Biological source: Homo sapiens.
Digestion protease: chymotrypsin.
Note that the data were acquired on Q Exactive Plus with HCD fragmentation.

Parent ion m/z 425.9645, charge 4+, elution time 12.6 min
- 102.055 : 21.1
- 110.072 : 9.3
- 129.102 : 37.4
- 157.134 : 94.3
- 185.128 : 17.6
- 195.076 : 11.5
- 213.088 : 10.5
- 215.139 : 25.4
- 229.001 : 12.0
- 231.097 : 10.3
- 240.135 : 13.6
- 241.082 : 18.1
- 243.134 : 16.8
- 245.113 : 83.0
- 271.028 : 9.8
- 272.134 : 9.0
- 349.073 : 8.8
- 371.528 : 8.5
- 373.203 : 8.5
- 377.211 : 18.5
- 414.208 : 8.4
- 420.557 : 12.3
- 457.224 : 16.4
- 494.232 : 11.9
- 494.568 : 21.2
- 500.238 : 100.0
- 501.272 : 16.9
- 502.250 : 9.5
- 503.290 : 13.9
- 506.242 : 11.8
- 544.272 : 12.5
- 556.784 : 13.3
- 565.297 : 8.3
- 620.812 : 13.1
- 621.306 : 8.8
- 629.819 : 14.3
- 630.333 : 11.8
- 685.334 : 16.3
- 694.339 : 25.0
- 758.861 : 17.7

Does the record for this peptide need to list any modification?
The answer is no.

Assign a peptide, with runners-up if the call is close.
ALEEEQKQDKEKPE
Match confidence: 99%
Close rivals: none close

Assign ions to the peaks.
157.134 [a2], 245.113 [y2], 215.139 [LE-CO internal], 694.339 [y11++], 102.055 [Imm-E], 758.861 [y12++], 185.128 [b2], 501.272 [y8++], 243.134 [LE internal], 685.334 [y11-H2O++], 629.819 [y10++], 556.784 [y9-NH3++], 620.812 [y10-H2O++], 506.242 [y12+++], 502.250 [y4], 621.306 [y10-NH3++], 565.297 [y9++]